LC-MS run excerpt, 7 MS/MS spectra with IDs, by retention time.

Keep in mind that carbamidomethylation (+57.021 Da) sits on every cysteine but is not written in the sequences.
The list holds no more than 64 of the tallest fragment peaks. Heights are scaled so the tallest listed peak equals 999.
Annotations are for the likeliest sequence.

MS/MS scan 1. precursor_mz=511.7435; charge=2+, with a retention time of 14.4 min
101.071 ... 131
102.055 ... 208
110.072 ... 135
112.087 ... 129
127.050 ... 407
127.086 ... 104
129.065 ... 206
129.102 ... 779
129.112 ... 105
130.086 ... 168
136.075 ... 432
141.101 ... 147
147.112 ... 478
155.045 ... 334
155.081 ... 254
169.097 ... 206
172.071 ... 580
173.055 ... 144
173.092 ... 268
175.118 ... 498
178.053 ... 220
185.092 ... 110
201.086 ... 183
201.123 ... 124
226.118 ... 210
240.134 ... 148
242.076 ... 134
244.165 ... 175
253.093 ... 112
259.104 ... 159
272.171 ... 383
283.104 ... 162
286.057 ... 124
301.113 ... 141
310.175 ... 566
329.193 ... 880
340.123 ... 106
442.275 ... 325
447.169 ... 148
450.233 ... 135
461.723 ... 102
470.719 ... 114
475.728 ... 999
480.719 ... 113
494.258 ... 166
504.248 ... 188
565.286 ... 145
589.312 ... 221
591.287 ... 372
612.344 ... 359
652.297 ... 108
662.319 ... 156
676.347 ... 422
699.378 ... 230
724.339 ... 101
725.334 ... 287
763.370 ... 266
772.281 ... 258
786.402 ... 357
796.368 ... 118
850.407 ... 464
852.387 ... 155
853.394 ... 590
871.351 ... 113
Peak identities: Imm-R-NH3 at 112.087, Imm-R at 129.112, b2-NH3+ at 155.045, b2+ at 172.071, y1+ at 175.118, b3-NH3+ at 242.076, b3+ at 259.104, y2+ at 272.171, y3+ at 329.193, y4+ at 442.275, y5+ at 589.312, y6-CH4SO+ at 612.344, y6+ at 676.347, y7-CH4SO+ at 699.378, y7+ at 763.370, y8+ at 850.407
Candidate peptides:
1) GNSSSM(+15.99)IGPR with an M+1 precursor, 0.99
Modifications: oxidation on M6
Calculated monoisotopic mass: 1020.4658 Da

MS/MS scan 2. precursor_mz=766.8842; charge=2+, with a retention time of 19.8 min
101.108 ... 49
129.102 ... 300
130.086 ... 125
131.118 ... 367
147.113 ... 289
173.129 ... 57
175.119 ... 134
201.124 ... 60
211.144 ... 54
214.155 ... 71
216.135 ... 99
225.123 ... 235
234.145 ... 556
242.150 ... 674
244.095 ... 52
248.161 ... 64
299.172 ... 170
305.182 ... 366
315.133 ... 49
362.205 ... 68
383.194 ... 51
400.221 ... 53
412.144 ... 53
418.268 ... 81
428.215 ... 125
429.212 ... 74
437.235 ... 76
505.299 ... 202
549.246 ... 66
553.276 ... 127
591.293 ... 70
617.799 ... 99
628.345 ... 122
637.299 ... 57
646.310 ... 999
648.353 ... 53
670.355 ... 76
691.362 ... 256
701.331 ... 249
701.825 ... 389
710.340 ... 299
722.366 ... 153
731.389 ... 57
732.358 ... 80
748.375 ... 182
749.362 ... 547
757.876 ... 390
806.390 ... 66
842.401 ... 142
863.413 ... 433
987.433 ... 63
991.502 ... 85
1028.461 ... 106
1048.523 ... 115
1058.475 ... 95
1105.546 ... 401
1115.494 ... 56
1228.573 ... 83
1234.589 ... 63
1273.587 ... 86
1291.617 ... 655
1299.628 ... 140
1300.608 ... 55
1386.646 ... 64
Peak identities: Imm-K at 101.108, y1-H2O+ at 129.102, y1-NH3+ at 130.086, y1+ at 147.113, internal-SL-CO at 173.129, internal-SL at 201.124, a2+ at 214.155, y2-H2O+ at 216.135, b2-NH3+ at 225.123, y2+ at 234.145, b2+ at 242.150, internal-GEG at 244.095, b3+ at 299.172, y3+ at 305.182, internal-QGE at 315.133, a4+ at 400.221, y4+ at 418.268, b4+ at 428.215, y5+ at 505.299, b12-H2O++ at 549.246, y12++ at 553.276, y13++ at 617.799, y14-H2O++ at 637.299, y14++ at 646.310, b7+ at 670.355, y7+ at 691.362, y15-H2O++ at 701.331, y15-NH3++ at 701.825, y15++ at 710.340, precursor-H2O++ at 757.876, y8+ at 806.390, b9+ at 842.401, y9+ at 863.413, y10+ at 991.502, b11+ at 1028.461, y11+ at 1048.523, y12+ at 1105.546, b12+ at 1115.494, b13+ at 1228.573, y13+ at 1234.589, y14-H2O+ at 1273.587, y14+ at 1291.617, b14+ at 1299.628, b15+ at 1386.646
Candidate peptides:
1) LQGEGGKGDGESLASK, 0.99
Modifications: none
Calculated monoisotopic mass: 1531.7478 Da
Peptide ends: one end was not made by the enzyme

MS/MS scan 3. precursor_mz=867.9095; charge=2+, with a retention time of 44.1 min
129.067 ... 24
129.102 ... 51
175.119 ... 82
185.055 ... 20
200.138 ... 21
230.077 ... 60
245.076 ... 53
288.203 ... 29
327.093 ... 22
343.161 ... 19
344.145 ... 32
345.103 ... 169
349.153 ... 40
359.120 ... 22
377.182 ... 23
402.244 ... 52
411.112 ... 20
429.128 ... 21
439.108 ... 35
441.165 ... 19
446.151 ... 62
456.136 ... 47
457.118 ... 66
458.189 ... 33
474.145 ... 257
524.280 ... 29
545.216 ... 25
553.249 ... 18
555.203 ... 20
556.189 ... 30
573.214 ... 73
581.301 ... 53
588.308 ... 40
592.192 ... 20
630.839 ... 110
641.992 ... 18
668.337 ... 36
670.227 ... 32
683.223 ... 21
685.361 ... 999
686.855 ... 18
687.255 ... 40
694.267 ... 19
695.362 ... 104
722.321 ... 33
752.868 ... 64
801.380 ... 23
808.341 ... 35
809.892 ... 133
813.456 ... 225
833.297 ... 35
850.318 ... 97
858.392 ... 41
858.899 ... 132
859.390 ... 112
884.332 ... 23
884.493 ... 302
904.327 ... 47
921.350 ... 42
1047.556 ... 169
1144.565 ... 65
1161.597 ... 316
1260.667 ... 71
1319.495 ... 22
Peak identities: y1+ at 175.119, internal-AK at 200.138, b2+ at 230.077, internal-DE at 245.076, y2+ at 288.203, b3-H2O+ at 327.093, internal-EVN at 343.161, internal-DEV at 344.145, b3+ at 345.103, internal-NDE at 359.120, internal-VNY at 377.182, y3+ at 402.244, a4+ at 446.151, b4-H2O+ at 456.136, b4-NH3+ at 457.118, internal-NDEV at 458.189, b4+ at 474.145, y9++ at 524.280, a5+ at 545.216, b5-H2O+ at 555.203, b5-NH3+ at 556.189, b5+ at 573.214, y10++ at 581.301, y5+ at 588.308, y11++ at 630.839, y6-NH3+ at 668.337, b6-NH3+ at 670.227, y6+ at 685.361, b6+ at 687.255, y12++ at 695.362, y13++ at 752.868, y14-NH3++ at 801.380, y14++ at 809.892, y7+ at 813.456, b7-NH3+ at 833.297, b7+ at 850.318, precursor-NH3++ at 858.899, y8+ at 884.493, b8-NH3+ at 904.327, b8+ at 921.350, y9+ at 1047.556, y10-NH3+ at 1144.565, y10+ at 1161.597, y11+ at 1260.667
Candidate peptides:
1) DNDEVNYAKPGENLR with an M+1 precursor, 0.99
Modifications: none
Calculated monoisotopic mass: 1732.8016 Da

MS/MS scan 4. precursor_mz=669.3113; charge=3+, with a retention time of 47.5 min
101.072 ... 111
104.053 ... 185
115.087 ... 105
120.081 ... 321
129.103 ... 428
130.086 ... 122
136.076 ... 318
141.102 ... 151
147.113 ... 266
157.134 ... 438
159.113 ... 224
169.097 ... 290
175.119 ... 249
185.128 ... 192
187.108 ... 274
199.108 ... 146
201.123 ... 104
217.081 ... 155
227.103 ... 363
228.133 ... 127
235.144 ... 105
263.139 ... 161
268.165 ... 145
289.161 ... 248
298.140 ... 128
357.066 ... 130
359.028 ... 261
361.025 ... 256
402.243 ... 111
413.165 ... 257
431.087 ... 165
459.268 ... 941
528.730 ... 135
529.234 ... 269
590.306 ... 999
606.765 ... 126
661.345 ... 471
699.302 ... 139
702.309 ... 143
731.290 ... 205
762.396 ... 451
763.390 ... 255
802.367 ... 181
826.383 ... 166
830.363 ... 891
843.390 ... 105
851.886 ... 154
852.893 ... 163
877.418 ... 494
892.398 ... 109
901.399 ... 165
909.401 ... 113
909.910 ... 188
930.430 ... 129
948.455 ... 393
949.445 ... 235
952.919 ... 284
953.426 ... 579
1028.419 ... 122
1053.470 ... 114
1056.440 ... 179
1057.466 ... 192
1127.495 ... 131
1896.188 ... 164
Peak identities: Imm-Q at 101.072, Imm-M at 104.053, a2+ at 159.113, b2-H2O+ at 169.097, y1+ at 175.119, b2+ at 187.108, internal-PE-CO at 199.108, internal-DT at 217.081, internal-PE at 227.103, internal-GLG at 228.133, y3+ at 289.161, internal-PEA at 298.140, y4+ at 402.243, b4-H2O+ at 413.165, y5+ at 459.268, b9++ at 528.730, internal-ERDQ at 529.234, y6+ at 590.306, y7+ at 661.345, b13-NH3++ at 699.302, b6+ at 702.309, y8+ at 762.396, a7+ at 802.367, b7+ at 830.363, y16-NH3++ at 843.390, y16++ at 851.886, y9+ at 877.418, y17++ at 909.401, y17++ isotope at 909.910, y10-H2O+ at 930.430, y10+ at 948.455, y18++ at 952.919, y18++ isotope at 953.426, b10+ at 1127.495
Candidate peptides:
1) VSDERDQPEADTAMGLGGR with an M+2 precursor, 0.99
Modifications: none
Calculated monoisotopic mass: 2002.9014 Da

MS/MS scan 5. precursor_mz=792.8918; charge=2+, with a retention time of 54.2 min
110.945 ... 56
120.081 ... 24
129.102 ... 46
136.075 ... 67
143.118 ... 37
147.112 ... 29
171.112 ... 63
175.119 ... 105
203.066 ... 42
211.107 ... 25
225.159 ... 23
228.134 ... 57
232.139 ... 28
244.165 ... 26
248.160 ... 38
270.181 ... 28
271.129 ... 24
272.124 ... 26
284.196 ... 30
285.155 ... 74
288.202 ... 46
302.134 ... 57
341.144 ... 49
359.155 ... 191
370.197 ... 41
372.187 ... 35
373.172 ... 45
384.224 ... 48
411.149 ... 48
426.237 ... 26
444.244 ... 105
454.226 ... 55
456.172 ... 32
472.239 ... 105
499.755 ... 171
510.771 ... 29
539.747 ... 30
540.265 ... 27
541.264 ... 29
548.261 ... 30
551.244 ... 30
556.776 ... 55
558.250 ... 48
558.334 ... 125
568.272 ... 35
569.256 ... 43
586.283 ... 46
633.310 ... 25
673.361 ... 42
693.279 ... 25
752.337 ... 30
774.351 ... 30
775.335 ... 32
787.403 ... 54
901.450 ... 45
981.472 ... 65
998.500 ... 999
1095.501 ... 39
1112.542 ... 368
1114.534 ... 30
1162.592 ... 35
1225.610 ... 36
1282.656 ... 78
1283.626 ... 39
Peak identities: internal-GL-CO at 143.118, internal-GL at 171.112, y1+ at 175.119, b2+ at 203.066, internal-LN at 228.134, internal-VGL at 270.181, internal-DVG at 272.124, internal-GLN at 285.155, y2+ at 288.202, b3+ at 302.134, b4-H2O+ at 341.144, b4+ at 359.155, internal-VGLN at 384.224, a5+ at 444.244, b5-H2O+ at 454.226, b5+ at 472.239, y9++ at 499.755, y10-NH3++ at 548.261, y10++ at 556.776, y5+ at 558.334, b6-H2O+ at 568.272, b6-NH3+ at 569.256, b6+ at 586.283, y12-NH3++ at 633.310, y6+ at 673.361, y7+ at 787.403, y8+ at 901.450, y9-NH3+ at 981.472, y9+ at 998.500, y10+ at 1112.542, y12+ at 1282.656
Candidate peptides:
1) SDVGLNPNNDGNVIR with an M+1 precursor, 0.99
Modifications: none
Calculated monoisotopic mass: 1582.7699 Da

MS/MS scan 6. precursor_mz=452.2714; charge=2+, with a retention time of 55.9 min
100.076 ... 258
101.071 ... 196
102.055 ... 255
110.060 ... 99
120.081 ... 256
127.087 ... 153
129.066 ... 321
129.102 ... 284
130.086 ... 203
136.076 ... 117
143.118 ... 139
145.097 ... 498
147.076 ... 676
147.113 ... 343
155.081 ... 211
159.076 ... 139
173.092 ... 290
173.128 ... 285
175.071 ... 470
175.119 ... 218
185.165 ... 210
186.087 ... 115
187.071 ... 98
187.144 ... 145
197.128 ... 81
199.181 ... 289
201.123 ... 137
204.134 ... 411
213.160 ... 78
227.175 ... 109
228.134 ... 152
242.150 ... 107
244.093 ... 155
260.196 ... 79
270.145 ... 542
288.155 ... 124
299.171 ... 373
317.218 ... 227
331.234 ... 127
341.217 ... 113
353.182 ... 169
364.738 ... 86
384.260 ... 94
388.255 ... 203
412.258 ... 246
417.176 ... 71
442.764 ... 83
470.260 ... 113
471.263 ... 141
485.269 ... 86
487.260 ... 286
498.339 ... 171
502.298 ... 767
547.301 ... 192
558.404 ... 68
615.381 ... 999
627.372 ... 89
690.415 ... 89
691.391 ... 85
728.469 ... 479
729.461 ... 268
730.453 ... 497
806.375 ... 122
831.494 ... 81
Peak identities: y1-H2O+ at 129.102, y1-NH3+ at 130.086, a2+ at 147.076, y1+ at 147.113, b2+ at 175.071, y2+ at 204.134, internal-ALG at 242.150, b3-H2O+ at 270.145, b3+ at 288.155, internal-INA at 299.171, y3+ at 317.218, internal-LIN at 341.217, y7++ at 364.738, y4+ at 388.255, internal-LINA at 412.258, precursor-H2O++ at 442.764, y5-NH3+ at 485.269, y5+ at 502.298, y6+ at 615.381, y7+ at 728.469
Candidate peptides:
1) SSLINALGK with an M+1 precursor, 0.99
Modifications: none
Calculated monoisotopic mass: 901.5233 Da

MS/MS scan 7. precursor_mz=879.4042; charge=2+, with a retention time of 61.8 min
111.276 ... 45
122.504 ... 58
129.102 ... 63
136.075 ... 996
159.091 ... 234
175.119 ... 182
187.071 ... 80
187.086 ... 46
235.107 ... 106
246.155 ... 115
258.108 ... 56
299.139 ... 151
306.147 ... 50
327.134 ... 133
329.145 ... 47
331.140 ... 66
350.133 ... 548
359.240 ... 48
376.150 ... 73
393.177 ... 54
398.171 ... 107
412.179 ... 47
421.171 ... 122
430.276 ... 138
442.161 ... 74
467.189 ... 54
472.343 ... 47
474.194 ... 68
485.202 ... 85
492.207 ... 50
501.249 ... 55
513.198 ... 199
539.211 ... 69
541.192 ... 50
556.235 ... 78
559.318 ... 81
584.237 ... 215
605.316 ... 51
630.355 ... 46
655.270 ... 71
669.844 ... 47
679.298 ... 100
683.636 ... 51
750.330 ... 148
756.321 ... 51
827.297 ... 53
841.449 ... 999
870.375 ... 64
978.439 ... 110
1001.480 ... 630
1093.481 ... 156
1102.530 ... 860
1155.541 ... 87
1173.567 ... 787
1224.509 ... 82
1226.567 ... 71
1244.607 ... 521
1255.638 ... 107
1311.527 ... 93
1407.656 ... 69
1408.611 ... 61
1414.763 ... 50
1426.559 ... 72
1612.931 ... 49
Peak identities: Imm-Y at 136.075, y1+ at 175.119, b2+ at 187.071, internal-YA at 235.107, y2+ at 246.155, internal-YY-CO at 299.139, internal-YAA at 306.147, internal-YY at 327.134, b3+ at 350.133, y3+ at 359.240, internal-YYA at 398.171, internal-PNAE at 412.179, y4+ at 430.276, internal-DYY at 442.161, a4+ at 485.202, y9++ at 501.249, b4+ at 513.198, a5+ at 556.235, y5+ at 559.318, b5+ at 584.237, y6+ at 630.355, b6+ at 655.270, b7+ at 756.321, y8+ at 841.449, y9+ at 1001.480, y10+ at 1102.530, y11+ at 1173.567, y12+ at 1244.607, y13+ at 1407.656
Candidate peptides:
1) ADYYAATCPNAEAIAR with an M+1 precursor, 0.99
Modifications: only the fixed ones
Calculated monoisotopic mass: 1755.7886 Da

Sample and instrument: Source species: Marchantia polymorpha. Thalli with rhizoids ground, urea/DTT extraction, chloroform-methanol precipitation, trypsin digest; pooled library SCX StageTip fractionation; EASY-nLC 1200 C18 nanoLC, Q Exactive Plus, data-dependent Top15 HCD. Experimental condition: run type: fraction series; material: thallus with rhizoids; pooled conditions: Tak-1, Tak-2, Mpfer-1, Mpmri-1; extract: strong cation exchange fractionation; fraction: SCX fraction 5. The enzyme used for digestion was trypsin. Instrument and fragmentation method: Q Exactive Plus, HCD.